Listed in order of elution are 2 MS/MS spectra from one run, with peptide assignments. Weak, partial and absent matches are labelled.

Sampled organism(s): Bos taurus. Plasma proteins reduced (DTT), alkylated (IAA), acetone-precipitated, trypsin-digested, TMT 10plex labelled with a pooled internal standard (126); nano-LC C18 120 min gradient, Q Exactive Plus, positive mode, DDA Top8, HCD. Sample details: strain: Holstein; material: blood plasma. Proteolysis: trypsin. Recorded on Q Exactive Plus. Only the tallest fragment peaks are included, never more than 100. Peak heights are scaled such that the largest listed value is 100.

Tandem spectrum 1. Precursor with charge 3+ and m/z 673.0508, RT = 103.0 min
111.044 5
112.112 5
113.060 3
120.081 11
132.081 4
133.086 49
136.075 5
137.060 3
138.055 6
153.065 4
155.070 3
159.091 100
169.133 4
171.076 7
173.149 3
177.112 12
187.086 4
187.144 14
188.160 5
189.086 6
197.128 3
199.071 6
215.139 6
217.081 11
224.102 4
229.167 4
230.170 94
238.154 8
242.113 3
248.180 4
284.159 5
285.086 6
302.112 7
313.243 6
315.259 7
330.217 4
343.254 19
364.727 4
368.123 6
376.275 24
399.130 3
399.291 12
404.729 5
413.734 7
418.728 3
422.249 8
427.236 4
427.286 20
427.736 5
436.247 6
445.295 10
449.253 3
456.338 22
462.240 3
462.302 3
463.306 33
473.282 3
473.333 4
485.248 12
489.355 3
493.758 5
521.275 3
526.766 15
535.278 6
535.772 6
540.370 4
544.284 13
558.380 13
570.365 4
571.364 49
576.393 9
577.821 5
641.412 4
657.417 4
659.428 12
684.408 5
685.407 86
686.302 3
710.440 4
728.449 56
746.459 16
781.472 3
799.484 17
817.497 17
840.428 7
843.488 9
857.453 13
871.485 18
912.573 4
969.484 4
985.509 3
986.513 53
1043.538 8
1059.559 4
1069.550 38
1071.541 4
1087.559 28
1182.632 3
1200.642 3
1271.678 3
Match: [TMT6plex]-LLDNWDTLASTLS[Dehydrated]K[TMT6plex]
Assignment confidence: 50%
Other candidates: [TMT6plex]-LLDNWDTLAST[Dehydrated]LSK[TMT6plex] (confidence 35%)
Localization is not certain.
Peak identities, taking the likeliest candidate: {"159.091": "imm(W)", "171.076": "internal-ST-H2O", "187.144": "internal-TL-CO", "189.086": "internal-ST", "197.128": "internal-TL-H2O", "199.071": "internal-DT-H2O", "215.139": "internal-TL", "217.081": "internal-DT", "230.170": "cleaved tag", "284.159": "internal-TLS[Dehydrated]", "302.112": "internal-WD", "315.259": "a1", "330.217": "y4(2+)", "343.254": "b1", "364.727": "y5-H2O(2+)", "376.275": "y1", "427.286": "y2-H2O", "445.295": "y2", "456.338": "b2", "521.275": "y12(3+)", "540.370": "y3-H2O", "558.380": "y3", "571.364": "b3", "641.412": "y4-H2O", "659.428": "y4", "685.407": "b4", "728.449": "y5-H2O", "746.459": "y5", "799.484": "y6-H2O", "817.497": "y6", "843.488": "a5", "871.485": "b5", "912.573": "y7-H2O", "969.484": "b6-NH3", "986.513": "b6", "1059.559": "a7", "1069.550": "b7-H2O", "1087.559": "b7", "1182.632": "b8-H2O", "1200.642": "b8", "1271.678": "b9"}

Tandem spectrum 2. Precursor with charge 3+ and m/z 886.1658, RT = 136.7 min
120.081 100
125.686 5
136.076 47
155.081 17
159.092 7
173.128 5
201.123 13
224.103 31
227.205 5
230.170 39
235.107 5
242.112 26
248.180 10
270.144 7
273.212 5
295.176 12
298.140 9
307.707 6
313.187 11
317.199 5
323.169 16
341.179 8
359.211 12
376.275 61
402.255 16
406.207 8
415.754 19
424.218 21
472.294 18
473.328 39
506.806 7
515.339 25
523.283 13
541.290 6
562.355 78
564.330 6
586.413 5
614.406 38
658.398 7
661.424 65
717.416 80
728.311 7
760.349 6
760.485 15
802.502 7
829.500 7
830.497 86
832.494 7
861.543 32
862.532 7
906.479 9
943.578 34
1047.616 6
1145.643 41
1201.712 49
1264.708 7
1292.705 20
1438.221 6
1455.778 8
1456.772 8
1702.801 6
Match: [TMT6plex]-ATLVCLISDFYPGSVTVVWK[TMT6plex]
Assignment confidence: 99%
Molecular formula: C120[13C]8H200N24[15N]2O32S | Precursor error: +0.1 ppm | Backbone bonds with an ion: 14 of 19
Peak identities: {"120.081": "imm(F)", "136.076": "imm(Y)", "155.081": "internal-PG", "159.092": "imm(W)", "173.128": "internal-IS-CO", "201.123": "internal-IS", "224.103": "internal-PGS-H2O", "230.170": "cleaved tag", "242.112": "internal-PGS", "273.212": "a1", "341.179": "internal-PGSV", "376.275": "y1", "402.255": "b2", "472.294": "y6-NH3(2+)", "515.339": "b3", "562.355": "y2", "586.413": "a4", "614.406": "b4", "661.424": "y3", "717.416": "b5", "760.485": "y4", "802.502": "a6", "830.497": "b6", "861.543": "y5", "943.578": "b7", "1145.643": "b9", "1201.712": "y9", "1264.708": "a10", "1292.705": "b10", "1455.778": "b11", "1456.772": "b11 isotope"}